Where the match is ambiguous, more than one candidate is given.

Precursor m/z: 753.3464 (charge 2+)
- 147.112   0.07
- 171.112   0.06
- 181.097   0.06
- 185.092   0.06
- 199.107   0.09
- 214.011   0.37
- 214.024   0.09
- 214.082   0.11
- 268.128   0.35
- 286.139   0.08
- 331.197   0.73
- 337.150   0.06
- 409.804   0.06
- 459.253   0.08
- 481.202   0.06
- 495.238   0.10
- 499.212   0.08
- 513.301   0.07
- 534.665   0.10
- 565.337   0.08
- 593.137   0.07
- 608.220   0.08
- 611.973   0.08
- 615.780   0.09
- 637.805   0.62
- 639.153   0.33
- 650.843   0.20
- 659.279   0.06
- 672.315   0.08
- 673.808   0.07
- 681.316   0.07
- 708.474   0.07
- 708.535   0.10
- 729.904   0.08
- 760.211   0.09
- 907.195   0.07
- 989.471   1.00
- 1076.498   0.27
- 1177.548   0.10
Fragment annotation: y1 147.112 | y3 331.197 | y4 459.253 | y9 989.471 | y9(2+) 495.238 | y10 1076.498 | y11 1177.548 | y12(2+) 637.805 | y13(2+) 681.316 | y13-H2O(2+) 672.315 | b3-H2O 214.082 | b6-H2O 499.212 | PT-CO internal 171.112 | PT-H2O internal 181.097 | SP internal 185.092 | PT internal 199.107 | SPT-H2O internal 268.128 | SPT internal 286.139 | PC[Carbamidomethyl]SSVQ internal 659.279
Sequence: GSSPTSPC[Carbamidomethyl]SSVQPSK
Chance of being right: 99%
Not ruled out: none in contention
Modified residues: carbamidomethylation on C8
Matched intensity: 65%
Bonds covered: 8 of 14
Organism: Mus musculus
Order not fixed by the main ion series: G1-S2, P7-V11, P13-S14

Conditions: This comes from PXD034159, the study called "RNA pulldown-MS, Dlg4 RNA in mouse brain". This sample is of Mus musculus origin. Proteins were digested with trypsin. Instrument for these spectra: Q Exactive HF.